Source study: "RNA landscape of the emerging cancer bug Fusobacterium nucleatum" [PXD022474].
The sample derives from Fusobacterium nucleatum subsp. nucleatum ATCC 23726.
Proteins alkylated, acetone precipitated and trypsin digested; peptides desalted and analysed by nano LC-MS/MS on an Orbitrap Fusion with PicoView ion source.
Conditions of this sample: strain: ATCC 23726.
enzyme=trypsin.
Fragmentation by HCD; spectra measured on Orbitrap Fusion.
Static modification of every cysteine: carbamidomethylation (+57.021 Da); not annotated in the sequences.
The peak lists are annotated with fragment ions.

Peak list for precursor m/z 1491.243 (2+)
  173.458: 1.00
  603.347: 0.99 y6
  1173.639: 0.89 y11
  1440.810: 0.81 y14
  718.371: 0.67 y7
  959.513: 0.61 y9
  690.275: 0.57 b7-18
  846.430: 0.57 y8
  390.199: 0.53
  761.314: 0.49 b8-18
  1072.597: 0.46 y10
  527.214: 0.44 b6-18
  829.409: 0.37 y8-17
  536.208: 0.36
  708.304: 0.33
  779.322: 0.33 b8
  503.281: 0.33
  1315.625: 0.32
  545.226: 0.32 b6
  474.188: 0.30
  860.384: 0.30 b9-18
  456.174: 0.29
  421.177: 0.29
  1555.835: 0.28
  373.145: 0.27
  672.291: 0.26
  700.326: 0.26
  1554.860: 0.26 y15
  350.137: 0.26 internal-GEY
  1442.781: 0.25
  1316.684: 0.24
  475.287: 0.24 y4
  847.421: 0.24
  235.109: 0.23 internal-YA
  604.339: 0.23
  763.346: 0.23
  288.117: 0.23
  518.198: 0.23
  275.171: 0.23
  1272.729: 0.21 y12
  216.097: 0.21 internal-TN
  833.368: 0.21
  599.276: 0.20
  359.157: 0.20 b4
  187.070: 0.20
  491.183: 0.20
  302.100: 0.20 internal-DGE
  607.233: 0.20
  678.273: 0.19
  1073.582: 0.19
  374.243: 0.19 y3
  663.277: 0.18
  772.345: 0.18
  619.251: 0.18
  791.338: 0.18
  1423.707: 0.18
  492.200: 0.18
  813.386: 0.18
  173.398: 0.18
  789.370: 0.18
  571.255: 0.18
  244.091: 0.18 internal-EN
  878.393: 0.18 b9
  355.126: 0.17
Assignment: ATADGEYAVGVTYENPAVTLLQDGATNLK, high, 99%
Mods: none
Elemental formula: C130H205N33O47
Calculated mass: 2980.4666 Da
Share of listed intensity explained: 50%
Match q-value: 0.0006
Protein: ABC transporter, solute-binding protein (HMPREF0397_0709, D5RBX4)
Taxon: Fusobacterium nucleatum
Neutral mass: 2980.471 Da
Stretches of unproven order: A1-D4, G5-E6, Y7-A8, G10-E14, P16-A17, G24-A25, N27-K29